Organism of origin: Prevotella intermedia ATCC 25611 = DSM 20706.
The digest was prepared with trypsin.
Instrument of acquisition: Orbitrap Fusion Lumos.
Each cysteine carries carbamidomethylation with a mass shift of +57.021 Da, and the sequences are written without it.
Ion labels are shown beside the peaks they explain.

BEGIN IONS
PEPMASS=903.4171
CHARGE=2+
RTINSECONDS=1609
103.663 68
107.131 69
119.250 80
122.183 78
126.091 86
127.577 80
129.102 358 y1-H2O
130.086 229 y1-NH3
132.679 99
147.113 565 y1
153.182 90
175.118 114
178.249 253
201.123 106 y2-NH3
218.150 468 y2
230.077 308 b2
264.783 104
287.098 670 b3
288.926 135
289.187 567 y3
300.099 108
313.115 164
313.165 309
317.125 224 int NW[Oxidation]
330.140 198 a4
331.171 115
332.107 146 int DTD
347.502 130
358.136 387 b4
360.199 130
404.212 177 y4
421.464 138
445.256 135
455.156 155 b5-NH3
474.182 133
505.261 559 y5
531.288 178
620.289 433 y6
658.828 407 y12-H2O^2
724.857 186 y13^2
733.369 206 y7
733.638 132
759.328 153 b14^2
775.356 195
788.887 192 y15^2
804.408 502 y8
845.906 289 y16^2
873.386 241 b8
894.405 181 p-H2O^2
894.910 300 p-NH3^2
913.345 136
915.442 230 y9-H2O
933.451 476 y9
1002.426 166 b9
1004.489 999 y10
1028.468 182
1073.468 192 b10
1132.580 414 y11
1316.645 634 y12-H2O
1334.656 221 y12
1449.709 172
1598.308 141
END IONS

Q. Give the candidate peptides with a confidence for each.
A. {"DNGANW[Oxidation]KAEALDTDAAK": "fairly confident, 90%"}

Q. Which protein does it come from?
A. Exo-alpha-sialidase (CTI16_11580, A0AAJ3RFP7), residues 285 to 301; it is shared, with other genes numbering 5.

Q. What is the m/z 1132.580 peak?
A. m/z 1132.580 is labelled y11, which refers to the last 11 residues (KAEALDTDAAK), charge 1+.

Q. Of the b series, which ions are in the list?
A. b2, b3, b4, b8, b9, b10 and b14.